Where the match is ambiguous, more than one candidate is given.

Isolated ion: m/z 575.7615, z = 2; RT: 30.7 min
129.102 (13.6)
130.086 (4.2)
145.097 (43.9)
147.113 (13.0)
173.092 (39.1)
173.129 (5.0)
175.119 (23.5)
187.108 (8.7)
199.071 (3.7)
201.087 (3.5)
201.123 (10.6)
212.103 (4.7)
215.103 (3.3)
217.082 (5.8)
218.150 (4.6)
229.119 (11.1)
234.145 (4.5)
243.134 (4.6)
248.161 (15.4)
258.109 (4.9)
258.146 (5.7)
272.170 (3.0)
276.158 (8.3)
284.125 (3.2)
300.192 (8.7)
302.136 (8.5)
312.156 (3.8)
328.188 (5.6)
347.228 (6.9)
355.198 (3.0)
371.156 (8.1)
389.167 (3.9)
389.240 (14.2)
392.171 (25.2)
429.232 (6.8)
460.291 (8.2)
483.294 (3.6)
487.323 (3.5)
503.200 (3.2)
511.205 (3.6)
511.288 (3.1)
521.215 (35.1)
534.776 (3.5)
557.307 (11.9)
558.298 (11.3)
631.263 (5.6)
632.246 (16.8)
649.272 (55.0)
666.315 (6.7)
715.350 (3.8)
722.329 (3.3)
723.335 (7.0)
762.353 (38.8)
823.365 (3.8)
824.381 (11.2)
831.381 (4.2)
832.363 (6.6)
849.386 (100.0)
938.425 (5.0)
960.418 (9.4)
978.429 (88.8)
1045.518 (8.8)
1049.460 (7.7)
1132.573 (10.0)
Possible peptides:
1. TAESLQEGC(cam)R | 99%
Modified residues: carbamidomethylation on C9
Calculated monoisotopic mass: 1149.5084 Da
Error: +0.0 ppm
Matched intensity: 68%
Protein: succinate dehydrogenase (g.39762, A0A1B6FG88)
Precursor neutral mass: 1149.508 Da
Stretches of unproven order: G8-C9
Peak identities:
  175.119 y1+
  392.171 y3+
  521.215 y4+
  649.272 y5+
  762.353 y6+
  849.386 y7+
  978.429 y8+
  1049.460 y9+
  173.092 b2+
  302.136 b3+
  389.167 b4+
  503.200 y4-H2O+
  631.263 y5-H2O+
  632.246 y5-NH3+
  831.381 y7-H2O+
  832.363 y7-NH3+
  960.418 y8-H2O+
  284.125 b3-H2O+
  371.156 b4-H2O+
  145.097 a2+
  173.129 internal SL-CO
  199.071 internal ES-H2O
  201.087 internal AE
  201.123 internal SL
  217.082 internal ES
  258.109 internal QE

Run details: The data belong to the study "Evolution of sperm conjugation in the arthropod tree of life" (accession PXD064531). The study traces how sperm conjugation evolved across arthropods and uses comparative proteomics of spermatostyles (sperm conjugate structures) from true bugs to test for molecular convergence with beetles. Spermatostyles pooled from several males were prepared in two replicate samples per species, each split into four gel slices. Conditions of this sample: organism: Cuerna striata; material: spermatostyles (pooled from several males); extract: SDS-PAGE gel slice, in-gel tryptic digest; fraction: gel slice 2. Proteins were digested with trypsin. MS/MS acquired on Orbitrap Fusion Lumos.